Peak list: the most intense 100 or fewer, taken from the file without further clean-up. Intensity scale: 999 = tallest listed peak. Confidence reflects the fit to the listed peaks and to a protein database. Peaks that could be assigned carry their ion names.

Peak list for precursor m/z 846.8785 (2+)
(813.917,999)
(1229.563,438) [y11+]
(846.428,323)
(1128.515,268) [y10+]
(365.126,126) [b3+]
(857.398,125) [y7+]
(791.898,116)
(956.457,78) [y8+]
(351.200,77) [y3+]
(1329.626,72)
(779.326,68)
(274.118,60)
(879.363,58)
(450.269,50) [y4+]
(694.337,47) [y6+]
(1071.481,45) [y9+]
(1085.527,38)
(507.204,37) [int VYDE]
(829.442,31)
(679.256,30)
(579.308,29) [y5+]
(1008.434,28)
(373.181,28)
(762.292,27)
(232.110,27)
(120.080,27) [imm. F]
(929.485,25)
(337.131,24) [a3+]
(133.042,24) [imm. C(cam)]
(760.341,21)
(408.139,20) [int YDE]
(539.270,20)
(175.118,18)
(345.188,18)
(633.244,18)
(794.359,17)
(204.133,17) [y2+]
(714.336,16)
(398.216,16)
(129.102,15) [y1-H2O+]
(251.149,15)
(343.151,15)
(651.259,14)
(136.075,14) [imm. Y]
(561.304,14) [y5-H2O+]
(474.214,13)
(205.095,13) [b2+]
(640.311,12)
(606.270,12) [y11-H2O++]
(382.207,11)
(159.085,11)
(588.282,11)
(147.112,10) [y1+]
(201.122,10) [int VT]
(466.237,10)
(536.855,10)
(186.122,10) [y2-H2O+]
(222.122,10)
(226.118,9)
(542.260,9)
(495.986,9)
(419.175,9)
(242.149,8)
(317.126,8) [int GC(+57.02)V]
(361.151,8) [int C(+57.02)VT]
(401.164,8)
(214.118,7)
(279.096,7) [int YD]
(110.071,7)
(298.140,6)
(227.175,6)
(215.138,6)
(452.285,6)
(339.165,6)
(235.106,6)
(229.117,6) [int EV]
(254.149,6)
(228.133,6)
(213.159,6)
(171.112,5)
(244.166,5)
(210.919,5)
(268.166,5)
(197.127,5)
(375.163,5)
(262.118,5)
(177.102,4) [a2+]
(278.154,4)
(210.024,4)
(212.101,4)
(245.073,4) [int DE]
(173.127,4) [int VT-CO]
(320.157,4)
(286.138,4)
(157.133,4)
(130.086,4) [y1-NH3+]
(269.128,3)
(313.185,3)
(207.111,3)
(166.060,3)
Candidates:
1) FGC(+57.02)VTGDVYDEVFGK | firm
PTMs: carbamidomethylation on C3
Theoretical neutral mass: 1691.7501 Da
Explained intensity: 40%
Backbone bonds with an ion: 13 of 14
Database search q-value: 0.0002
Protein: Uncharacterized protein (PPAR00522_LOCUS7130, A0A7S0UW77)
Order taken from the database: F1-G2

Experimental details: Sample species: Polytomella sp. SAG 198.80. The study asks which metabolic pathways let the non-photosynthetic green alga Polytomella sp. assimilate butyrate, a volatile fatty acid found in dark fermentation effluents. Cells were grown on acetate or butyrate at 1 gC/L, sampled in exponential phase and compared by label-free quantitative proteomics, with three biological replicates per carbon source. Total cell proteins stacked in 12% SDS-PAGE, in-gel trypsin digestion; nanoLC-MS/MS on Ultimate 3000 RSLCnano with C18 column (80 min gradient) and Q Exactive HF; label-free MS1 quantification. Experimental condition: strain: SAG 198.80; material: cells; medium: HAP medium with acetate (1 gC/L); time: exponential growth phase. The enzyme used for digestion was trypsin. Mass spectrometer used: Q Exactive HF.